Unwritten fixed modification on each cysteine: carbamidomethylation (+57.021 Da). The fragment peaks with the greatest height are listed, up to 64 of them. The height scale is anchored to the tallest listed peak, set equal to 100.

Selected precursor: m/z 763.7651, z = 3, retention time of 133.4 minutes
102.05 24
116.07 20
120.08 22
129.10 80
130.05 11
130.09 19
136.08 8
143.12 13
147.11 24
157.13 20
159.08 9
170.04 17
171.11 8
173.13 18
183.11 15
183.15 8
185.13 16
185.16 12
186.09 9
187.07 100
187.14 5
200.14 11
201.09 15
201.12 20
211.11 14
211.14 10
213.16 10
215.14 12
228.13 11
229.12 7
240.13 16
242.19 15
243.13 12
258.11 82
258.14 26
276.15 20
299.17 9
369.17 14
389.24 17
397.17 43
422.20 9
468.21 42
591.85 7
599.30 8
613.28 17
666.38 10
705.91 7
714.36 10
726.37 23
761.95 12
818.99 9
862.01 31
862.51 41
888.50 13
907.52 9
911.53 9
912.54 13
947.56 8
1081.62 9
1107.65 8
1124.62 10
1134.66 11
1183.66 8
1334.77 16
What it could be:
  (pyro)-QVGEAVSILNLTPRAASPIIEK	high
Modified residues: cyclisation to pyroglutamate on the N-terminus
Calculated mass: 2288.2740 Da
Error: -0.2 ppm
Explained intensity: 47%
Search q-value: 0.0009
Source protein: Large ribosomal subunit protein uL22 (rplV, P42060)
Residues: 28-49
Measured neutral mass: 2288.273 Da
Marked peaks: 147.11 y1; 276.15 y2; 389.24 y3; 1081.62 y10; 591.85 y11^2; 761.95 y14^2; 862.01 y16^2; 911.53 y17^2; 211.11 b2; 397.17 b4; 468.21 b5; 129.10 y1-H2O; 130.09 y1-NH3; 258.14 y2-H2O; 183.11 a2; 240.13 a3; 369.17 a4; 258.11 internal GEA; 102.05 immonium E; 862.51 y16^2+i

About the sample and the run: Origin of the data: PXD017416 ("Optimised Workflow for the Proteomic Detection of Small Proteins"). organism=Bacillus subtilis subsp. subtilis str. 168. Recorded for this sample: strain: 168 trp+; material: cells (intracellular proteins); extract: Lys-C digest; method: Q Exactive, HCD. MS/MS fragmentation: HCD.